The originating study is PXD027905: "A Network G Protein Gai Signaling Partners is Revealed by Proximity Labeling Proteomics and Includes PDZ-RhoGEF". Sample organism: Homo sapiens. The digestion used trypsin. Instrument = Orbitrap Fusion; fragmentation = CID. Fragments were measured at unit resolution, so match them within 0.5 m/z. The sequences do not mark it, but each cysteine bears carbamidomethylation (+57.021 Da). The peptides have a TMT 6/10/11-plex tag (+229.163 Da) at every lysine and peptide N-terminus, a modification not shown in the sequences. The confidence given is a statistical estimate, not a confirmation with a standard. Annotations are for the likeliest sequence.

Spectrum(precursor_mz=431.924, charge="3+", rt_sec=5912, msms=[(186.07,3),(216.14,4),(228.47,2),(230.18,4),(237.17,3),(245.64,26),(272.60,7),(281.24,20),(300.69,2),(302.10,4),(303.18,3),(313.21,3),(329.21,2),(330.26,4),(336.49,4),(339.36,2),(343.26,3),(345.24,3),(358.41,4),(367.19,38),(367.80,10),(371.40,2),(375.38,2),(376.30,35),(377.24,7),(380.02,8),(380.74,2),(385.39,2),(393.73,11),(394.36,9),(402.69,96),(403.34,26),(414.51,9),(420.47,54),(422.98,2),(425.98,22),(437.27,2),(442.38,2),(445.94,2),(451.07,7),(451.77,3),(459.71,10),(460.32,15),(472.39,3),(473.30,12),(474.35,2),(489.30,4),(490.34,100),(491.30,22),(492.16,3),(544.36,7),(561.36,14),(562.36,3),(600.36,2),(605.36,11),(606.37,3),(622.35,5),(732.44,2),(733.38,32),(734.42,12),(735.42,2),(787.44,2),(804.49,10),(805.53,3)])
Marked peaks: {"490.34": "y2 or b2", "402.69": "y5^2+ or b5^2+", "367.19": "b4^2+", "376.30": "y1", "733.38": "b4", "245.64": "y2^2+ or b2^2+", "425.98": "p-H2O^3+", "281.24": "y3^2+", "561.36": "y3", "473.30": "y2-NH3 or b2-NH3", "734.42": "b4 M+1", "605.36": "b3", "393.73": "b5-H2O^2+ or y5-H2O^2+", "804.49": "y5 or b5", "459.71": "b6^2+", "544.36": "y3-NH3", "377.24": "y1 M+1", "606.37": "b3 M+1", "343.26": "b1", "345.24": "y4^2+", "562.36": "y3 M+1"}
Best hit: LFDQANK, 90%
Modified residues: only the fixed ones
Precursor neutral mass: 1292.750 Da